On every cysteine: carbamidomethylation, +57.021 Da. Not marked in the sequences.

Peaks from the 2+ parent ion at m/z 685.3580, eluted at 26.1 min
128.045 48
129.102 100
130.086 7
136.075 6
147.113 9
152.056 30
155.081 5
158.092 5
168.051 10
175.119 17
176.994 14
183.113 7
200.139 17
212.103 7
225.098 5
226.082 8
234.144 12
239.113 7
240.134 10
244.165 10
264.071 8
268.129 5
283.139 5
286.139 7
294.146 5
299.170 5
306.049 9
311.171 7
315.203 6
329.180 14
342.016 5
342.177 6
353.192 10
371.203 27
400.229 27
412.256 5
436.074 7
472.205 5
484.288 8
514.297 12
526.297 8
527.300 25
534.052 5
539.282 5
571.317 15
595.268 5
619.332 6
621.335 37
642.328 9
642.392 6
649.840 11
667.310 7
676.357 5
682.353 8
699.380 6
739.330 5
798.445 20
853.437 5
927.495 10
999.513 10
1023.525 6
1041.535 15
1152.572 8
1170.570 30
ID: AKENEVQSLHSK
Confidence in the match: 99%
Runners-up: -
PTMs: none
Elemental formula: C57H96N18O21
Calculated mass: 1368.6997 Da
Share of listed intensity explained: 47%
From protein: Kinectin (KTN1, Q86UP2)
Location: 524-535
Taxon: Homo sapiens
Neutral mass: 1368.701 Da
Order not fixed by the main ion series: none
Peak identities: y1 at 147.113; y2 at 234.144; y3 at 371.203; y4 at 484.288; y5 at 571.317; y6 at 699.380; y7 at 798.445; y8 at 927.495; y9 at 1041.535; y10 at 1170.570; y11^2+ at 649.840; b2 at 200.139; b3 at 329.180; b9 at 999.513; y1-18 at 129.102; y1-17 at 130.086; y3-18 at 353.192; y6-17 at 682.353; y9-18 at 1023.525; y10-18 at 1152.572; b2-17 at 183.113; b3-18 at 311.171; parent-18^2+ at 676.357; internal-ENEV at 472.205

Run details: Origin (species): Homo sapiens. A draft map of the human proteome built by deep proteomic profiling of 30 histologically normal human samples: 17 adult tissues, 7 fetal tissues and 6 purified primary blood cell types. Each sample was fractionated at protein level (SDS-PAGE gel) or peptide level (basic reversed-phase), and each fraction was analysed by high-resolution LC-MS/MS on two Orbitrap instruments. The sample: clinical group: histologically normal; time: fetal; material: heart; extract: basic reversed-phase peptide fractionation; method: basic reversed-phase fractionation, LTQ Orbitrap Elite; fraction: 23. The technique used to fragment the peptides was HCD.